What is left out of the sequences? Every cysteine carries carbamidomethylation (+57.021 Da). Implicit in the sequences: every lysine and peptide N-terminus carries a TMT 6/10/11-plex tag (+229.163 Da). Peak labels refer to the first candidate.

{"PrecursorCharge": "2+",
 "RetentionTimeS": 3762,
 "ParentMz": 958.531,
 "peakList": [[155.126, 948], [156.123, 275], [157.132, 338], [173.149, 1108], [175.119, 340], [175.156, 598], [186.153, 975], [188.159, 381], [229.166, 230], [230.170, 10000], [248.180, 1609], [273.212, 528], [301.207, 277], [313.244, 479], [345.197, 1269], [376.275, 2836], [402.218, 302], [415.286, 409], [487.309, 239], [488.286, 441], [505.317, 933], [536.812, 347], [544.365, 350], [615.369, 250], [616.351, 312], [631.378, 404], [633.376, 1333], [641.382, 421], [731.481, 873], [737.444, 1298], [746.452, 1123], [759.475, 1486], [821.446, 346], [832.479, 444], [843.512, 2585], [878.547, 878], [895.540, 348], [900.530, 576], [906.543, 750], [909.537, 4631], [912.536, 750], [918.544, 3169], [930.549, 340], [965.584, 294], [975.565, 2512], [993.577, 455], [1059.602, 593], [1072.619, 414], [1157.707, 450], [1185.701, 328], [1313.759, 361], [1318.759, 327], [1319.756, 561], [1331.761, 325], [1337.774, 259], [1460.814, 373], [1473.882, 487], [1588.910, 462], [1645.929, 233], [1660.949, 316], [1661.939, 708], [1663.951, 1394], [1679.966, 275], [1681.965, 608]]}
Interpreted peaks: whole tag at 230.170; b1 at 345.197; y1 at 376.275; b2 at 402.218; internal-GK at 415.286; y2-H2O at 487.309; y2-NH3 at 488.286; y2 at 505.317; b6-H3PO4++ at 536.812; y3-H2O at 615.369; y3-NH3 at 616.351; y3 at 633.376; a3 at 731.481; y9-H3PO4++ at 737.444; b3 at 759.475; y5 at 843.512; a4 at 878.547; b4 at 906.543; p-H3PO4++ at 909.537; y6-H3PO4 at 912.536; b5-H3PO4 at 975.565; y7-H3PO4 at 1059.602; b6-H3PO4 at 1072.619; b7-H3PO4 at 1185.701; b8-H3PO4 at 1313.759; y9-H3PO4 at 1473.882
Ranking:
1. DGKFS[+79.9663]PIQEK, 0.99
Modified residues: phosphorylation on S5
Explained intensity: 62%
Bond coverage: 8 of 9
Protein match: Mitotic checkpoint serine/threonine-protein kinase BUB1 (BUB1, O43683)
Species: Homo sapiens
Order not fixed by the main ion series: P6-I7

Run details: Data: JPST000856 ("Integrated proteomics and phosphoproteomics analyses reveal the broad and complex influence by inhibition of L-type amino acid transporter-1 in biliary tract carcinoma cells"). Taxon: Homo sapiens. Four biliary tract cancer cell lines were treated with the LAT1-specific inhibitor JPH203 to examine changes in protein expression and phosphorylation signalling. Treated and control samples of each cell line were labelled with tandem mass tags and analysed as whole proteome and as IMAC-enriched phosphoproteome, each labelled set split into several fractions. Sample conditions: strain: HuCCT1; material: biliary tract cancer cells; extract: IMAC phosphopeptide enrichment. enzyme=trypsin. Instrument used: Q Exactive.